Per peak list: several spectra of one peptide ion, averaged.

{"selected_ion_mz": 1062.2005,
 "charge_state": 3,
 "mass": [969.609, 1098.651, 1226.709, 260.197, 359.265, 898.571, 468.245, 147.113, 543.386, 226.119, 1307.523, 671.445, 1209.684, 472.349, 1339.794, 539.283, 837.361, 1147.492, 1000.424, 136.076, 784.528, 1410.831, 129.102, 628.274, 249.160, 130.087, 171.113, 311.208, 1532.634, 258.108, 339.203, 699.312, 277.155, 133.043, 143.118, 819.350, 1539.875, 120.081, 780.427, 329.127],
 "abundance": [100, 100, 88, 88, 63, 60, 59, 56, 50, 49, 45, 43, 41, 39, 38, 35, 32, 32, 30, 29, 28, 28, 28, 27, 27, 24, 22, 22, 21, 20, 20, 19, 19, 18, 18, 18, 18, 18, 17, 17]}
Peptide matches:
1) YLSDETQYFC[+57.0215]PAGLEALQEANLQALVLK, 99%
Modified residues: carbamidomethylation on C10 | Calculated mass: 3183.5798 Da | Cleavages seen: 20 of 27 | Residues the ladder does not order: Y1-L2, S3-Q7, P11-G13
Matched peaks: 147.113 = y1 | 260.197 = y2 | 359.265 = y3 | 472.349 = y4 | 543.386 = y5 | 671.445 = y6 | 784.528 = y7 | 898.571 = y8 | 969.609 = y9 | 1098.651 = y10 | 1226.709 = y11 | 1339.794 = y12 | 1410.831 = y13 | 1539.875 = y14 | 277.155 = b2 | 837.361 = b7 | 1000.424 = b8 | 1147.492 = b9 | 1307.523 = b10 | 1532.634 = b13 | 129.102 = y1-H2O | 130.087 = y1-NH3 | 1209.684 = y11-NH3 | 819.350 = b7-H2O | 249.160 = a2 | 143.118 = internal GL-CO | 171.113 = internal GL | 226.119 = internal PAG | 258.108 = internal QE | 329.127 = internal C[+57.0215]PA | 339.203 = internal PAGL | 468.245 = internal PAGLE | 539.283 = internal PAGLEA | 120.081 = immonium F | 133.043 = immonium C(cam) | 136.076 = immonium Y

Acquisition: The sample was obtained from Escherichia coli. Fragmentation used: HCD.